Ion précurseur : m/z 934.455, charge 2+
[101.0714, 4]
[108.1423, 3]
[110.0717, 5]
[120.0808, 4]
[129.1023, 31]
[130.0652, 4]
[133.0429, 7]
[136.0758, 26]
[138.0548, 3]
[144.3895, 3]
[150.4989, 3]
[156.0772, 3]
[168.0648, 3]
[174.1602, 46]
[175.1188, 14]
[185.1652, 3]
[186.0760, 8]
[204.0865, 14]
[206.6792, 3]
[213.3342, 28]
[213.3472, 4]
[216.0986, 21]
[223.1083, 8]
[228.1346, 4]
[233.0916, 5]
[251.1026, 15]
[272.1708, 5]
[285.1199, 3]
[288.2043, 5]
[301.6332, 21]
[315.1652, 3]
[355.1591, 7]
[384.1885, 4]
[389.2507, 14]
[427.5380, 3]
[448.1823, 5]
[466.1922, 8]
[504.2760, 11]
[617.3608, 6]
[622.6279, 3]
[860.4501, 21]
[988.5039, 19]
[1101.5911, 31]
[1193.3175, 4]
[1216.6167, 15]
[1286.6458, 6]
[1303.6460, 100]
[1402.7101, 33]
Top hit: YSSQVSDLQNEIDTLR
Reliability: 99%
Next best: nothing close
Monoisotopic mass: 1866.8959 Da; Intensity explained: 62%; Backbone bonds with an ion: 12 of 15; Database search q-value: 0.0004; Neutral mass: 1866.895 Da; Residues the ladder does not order: Y1-S2, S3-Q4, N10-E11
Marked peaks: [(101.07, "immonium Q"), (136.08, "immonium Y"), (175.12, "y1"), (216.10, "int. SQ"), (223.11, "a2"), (228.13, "int. QV"), (233.09, "b2-H2O"), (251.10, "b2"), (288.20, "y2"), (315.17, "int. SQV"), (389.25, "y3"), (448.18, "b4-H2O"), (466.19, "b4"), (504.28, "y4"), (617.36, "y5"), (860.45, "y7"), (988.50, "y8"), (1101.59, "y9"), (1216.62, "y10"), (1303.65, "y11"), (1402.71, "y12")]

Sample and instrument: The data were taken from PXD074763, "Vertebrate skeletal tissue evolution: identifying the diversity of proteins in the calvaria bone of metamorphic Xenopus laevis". Sample organism: Xenopus laevis. Sample conditions: material: calvaria bone (frontoparietal); time: stage NF60 (metamorphic tadpole). Digestion was done with trypsin. Note that the instrument was Q Exactive HF-X. The peak lists were processed by MaxQuant, which moves fragments of known charge to their 1+ m/z.